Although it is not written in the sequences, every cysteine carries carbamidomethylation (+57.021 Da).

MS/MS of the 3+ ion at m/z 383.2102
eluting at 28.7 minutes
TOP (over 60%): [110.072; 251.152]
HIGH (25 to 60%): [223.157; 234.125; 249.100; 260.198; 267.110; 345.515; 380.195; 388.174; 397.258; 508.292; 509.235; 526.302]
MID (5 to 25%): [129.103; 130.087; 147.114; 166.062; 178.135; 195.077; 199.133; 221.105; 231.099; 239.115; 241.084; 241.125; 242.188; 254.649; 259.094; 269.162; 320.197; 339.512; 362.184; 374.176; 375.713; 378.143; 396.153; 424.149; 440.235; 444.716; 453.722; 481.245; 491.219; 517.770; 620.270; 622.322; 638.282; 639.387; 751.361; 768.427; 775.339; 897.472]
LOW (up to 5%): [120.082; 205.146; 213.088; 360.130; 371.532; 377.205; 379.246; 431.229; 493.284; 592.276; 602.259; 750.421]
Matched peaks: 147.114 y1+ +K | 260.198 y2+ +L | 397.258 y3+ +H | 199.133 y3++ | 526.302 y4+ +E | 639.387 y5+ +I | 320.197 y5++ | 768.427 y6+ +E | 897.472 y7+ +E | 517.770 y8++ +H | 345.515 y8+++ | 251.152 b2+ +LH | 380.195 b3+ +E | 509.235 b4+ +E | 622.322 b5+ +I | 751.361 b6+ +E | 444.716 b7++ +H | 129.103 y1-H2O+ | 130.087 y1-NH3+ | 242.188 y2-H2O+ | 379.246 y3-H2O+ | 508.292 y4-H2O+ | 254.649 y4-H2O++ | 750.421 y6-H2O+ | 375.713 y6-H2O++ | 440.235 y7-H2O++ | 362.184 b3-H2O+ | 223.157 a2+ | 481.245 a4+ | 377.205 prec-H2O+++ | 231.099 internal EE-CO | 239.115 internal HE-CO | 241.084 internal EE-H2O | 249.100 internal HE-H2O | 259.094 internal EE | 267.110 internal HE | 378.143 internal HEE-H2O | 396.153 internal HEE | 110.072 H immonium
Candidate sequences:
#1 LHEEIEHLK, 99%
Mods: none | Elemental formula: C51H82N14O16 | Precursor error: +4.7 ppm | Precursor neutral mass: 1146.609 Da

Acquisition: In terms of species, the sample is from Homo sapiens. Digestion of the proteins employed trypsin. MS2 fragmentation method: HCD.